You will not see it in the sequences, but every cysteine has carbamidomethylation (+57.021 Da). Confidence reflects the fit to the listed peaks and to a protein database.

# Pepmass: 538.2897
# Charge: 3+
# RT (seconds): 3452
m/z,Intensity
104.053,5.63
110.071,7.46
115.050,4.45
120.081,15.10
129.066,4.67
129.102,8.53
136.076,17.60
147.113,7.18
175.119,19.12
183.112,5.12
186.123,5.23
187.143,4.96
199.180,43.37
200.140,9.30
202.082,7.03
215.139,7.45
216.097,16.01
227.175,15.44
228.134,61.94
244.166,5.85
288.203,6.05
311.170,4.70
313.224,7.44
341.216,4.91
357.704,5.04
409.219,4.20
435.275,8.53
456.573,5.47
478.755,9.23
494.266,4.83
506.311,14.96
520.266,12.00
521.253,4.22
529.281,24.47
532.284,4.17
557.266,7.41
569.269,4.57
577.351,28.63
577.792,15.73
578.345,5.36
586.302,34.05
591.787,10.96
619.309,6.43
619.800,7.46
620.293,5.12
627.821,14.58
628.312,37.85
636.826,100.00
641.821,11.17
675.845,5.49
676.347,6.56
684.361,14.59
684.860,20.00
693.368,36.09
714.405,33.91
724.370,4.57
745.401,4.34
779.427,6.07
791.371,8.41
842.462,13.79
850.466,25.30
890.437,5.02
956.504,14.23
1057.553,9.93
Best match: GGLLTNTNQHAAFLR
ID confidence: near certain
Next best: none found
Modifications: none
Monoisotopic mass: 1611.8481 Da
Precursor mass error: -0.5 ppm
Matched intensity: 75%
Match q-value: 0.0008
Neutral mass: 1611.847 Da
Order not shown by the fragments: none
Explained peaks: 110.071 (immonium H), 115.050 (b2+), 120.081 (immonium F), 175.119 (y1+), 187.143 (internal LT-CO), 199.180 (internal LL-CO), 200.140 (a3+), 215.139 (internal LT), 216.097 (internal TN), 227.175 (internal LL), 228.134 (b3+), 288.203 (y2+), 313.224 (a4+), 341.216 (b4+), 357.704 (y6++), 435.275 (y3+), 478.755 (y8++), 506.311 (y4+), 529.281 (y9++), 532.284 (precursor-H2O+++), 577.351 (y5+), 577.792 (y10-NH3++), 586.302 (y10++), 627.821 (y11-H2O++), 628.312 (y11-NH3++), 636.826 (y11++), 684.361 (y12-H2O++), 684.860 (y12-NH3++), 693.368 (y12++), 714.405 (y6+), 842.462 (y7+), 956.504 (y8+), 1057.553 (y9+)

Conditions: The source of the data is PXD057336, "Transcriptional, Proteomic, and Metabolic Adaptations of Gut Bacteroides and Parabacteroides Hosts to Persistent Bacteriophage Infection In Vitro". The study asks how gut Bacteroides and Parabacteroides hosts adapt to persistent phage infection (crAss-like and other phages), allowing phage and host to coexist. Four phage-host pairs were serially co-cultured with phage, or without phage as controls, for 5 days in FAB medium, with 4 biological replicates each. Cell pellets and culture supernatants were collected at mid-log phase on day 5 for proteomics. The peptides result from digestion with trypsin. Measured on Orbitrap Exploris 480 (HCD).